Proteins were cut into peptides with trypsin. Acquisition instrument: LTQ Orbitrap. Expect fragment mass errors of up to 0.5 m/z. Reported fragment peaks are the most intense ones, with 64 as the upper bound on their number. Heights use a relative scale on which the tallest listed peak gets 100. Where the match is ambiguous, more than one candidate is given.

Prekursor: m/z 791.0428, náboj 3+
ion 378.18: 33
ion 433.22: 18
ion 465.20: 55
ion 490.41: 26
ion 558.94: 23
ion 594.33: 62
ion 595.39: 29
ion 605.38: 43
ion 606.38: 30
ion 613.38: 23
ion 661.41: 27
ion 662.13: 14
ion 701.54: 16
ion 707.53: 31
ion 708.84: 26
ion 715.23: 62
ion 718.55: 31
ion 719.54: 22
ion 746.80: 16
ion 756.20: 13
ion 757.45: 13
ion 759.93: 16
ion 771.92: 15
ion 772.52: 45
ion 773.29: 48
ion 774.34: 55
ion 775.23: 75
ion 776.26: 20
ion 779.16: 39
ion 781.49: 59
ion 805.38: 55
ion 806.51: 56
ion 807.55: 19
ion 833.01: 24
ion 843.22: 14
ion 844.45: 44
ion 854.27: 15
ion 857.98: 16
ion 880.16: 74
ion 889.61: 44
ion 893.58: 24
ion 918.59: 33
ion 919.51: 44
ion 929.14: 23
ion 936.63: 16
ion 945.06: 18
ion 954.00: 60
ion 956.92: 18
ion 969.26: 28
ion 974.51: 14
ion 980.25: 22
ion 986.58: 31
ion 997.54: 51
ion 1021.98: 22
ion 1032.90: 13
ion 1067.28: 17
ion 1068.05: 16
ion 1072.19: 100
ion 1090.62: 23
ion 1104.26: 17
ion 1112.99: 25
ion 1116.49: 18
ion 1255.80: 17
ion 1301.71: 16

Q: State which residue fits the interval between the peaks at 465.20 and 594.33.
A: The gap amounts to 129.13; the matching residue is glutamate (E) at residue mass 129.04.

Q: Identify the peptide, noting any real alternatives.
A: DLPSSIATNQEVFDFLESC[Carbamidomethyl]AK
Confidence in the match: 99%
Alternative assignments: none

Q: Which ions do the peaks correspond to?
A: y3 (378.18), y4 (465.20), y9²⁺ (558.94), y5 (594.33), y5+i (595.39), b6 (613.38), y6 (707.53), a8 (757.45), b15²⁺ (833.01), y14²⁺ (844.45), y7 (854.27), y15²⁺ (880.16), b16²⁺ (889.61), y16²⁺ (936.63), b17-H2O²⁺ (945.06), b17²⁺ (954.00), y8 (969.26), y17²⁺ (980.25), b18²⁺ (997.54), y19²⁺ (1072.19), b20-H2O²⁺ (1104.26), b20²⁺ (1112.99), y9 (1116.49), b12 (1255.80)

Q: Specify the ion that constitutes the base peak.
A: Assignment for m/z 1072.19: y19²⁺, i.e. the last 19 residues (PSSIATNQEVFDFLESCAK), charge 2+.

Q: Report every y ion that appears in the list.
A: y3, y4, y5, y6, y7, y8, y9, y14, y15, y16, y17 and y19.